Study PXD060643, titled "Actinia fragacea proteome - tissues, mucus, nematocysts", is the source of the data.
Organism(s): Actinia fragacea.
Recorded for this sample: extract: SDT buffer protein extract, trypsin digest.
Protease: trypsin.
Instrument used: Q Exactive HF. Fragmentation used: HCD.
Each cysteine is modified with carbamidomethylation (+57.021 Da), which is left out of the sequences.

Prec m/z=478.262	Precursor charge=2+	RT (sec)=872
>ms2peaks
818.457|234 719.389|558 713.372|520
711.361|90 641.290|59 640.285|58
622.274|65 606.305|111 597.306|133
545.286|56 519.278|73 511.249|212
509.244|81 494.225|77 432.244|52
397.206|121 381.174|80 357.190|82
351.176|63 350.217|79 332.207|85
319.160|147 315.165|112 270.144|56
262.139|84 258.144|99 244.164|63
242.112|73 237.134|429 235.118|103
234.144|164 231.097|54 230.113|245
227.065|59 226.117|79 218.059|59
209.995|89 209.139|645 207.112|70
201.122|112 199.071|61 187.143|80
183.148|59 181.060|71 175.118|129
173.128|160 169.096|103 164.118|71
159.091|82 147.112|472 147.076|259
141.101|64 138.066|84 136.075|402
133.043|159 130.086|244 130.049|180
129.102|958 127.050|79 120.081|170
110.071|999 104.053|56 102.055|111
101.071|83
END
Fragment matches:
110.071 → Imm-H
129.102 → y1-H2O
130.086 → y1-NH3
147.112 → y1
209.139 → a2
237.134 → b2
258.144 → internal-SLG
262.139 → y2
319.160 → y3
332.207 → b3-H2O
350.217 → b3
432.244 → y4
519.278 → y5
606.305 → y6
719.389 → y7
818.457 → y8
Likeliest peptide: HVLSSLGDK
Certainty: almost certain, 99%
PTMs: none
Bonds covered: 8 of 8
Observed mass: 954.509 Da
Order not shown by the fragments: none